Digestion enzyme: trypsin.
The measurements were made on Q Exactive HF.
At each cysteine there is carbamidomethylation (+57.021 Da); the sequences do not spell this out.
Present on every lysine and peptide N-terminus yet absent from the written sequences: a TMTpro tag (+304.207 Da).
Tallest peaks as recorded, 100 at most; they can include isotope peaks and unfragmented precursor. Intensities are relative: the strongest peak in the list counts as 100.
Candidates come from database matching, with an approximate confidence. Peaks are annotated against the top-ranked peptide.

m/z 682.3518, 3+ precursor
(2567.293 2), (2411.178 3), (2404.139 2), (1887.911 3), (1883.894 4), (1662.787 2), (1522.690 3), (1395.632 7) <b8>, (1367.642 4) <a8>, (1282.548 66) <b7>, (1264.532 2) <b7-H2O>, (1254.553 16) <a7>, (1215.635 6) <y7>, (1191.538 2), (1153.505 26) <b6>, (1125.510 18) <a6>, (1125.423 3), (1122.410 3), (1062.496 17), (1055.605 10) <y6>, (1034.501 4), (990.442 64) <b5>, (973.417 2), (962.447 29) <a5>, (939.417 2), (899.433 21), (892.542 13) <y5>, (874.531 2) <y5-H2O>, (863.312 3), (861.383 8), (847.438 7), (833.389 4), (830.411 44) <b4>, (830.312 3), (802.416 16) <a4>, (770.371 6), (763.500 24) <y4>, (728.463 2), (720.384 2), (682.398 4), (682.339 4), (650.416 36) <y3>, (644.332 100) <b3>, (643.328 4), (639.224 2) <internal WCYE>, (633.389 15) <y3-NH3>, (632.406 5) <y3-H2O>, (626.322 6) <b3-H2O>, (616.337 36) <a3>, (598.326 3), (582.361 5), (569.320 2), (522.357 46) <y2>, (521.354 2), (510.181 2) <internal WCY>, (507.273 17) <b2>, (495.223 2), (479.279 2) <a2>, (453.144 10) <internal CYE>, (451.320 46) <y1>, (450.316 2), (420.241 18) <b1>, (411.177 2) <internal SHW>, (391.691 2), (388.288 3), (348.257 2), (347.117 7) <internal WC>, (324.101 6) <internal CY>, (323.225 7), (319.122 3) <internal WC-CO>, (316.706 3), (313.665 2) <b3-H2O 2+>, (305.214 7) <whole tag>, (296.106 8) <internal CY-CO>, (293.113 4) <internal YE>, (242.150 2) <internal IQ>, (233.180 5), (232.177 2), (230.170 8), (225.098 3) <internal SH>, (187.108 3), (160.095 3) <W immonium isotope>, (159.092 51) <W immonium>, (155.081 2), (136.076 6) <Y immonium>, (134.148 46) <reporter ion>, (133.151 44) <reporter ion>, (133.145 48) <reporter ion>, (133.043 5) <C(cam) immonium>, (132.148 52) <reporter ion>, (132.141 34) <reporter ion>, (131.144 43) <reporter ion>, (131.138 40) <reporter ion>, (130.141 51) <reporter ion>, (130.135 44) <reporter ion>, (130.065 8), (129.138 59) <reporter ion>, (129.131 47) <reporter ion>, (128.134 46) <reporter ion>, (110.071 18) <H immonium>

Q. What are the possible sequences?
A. DSHWCYEIQAK
Match probability: 99%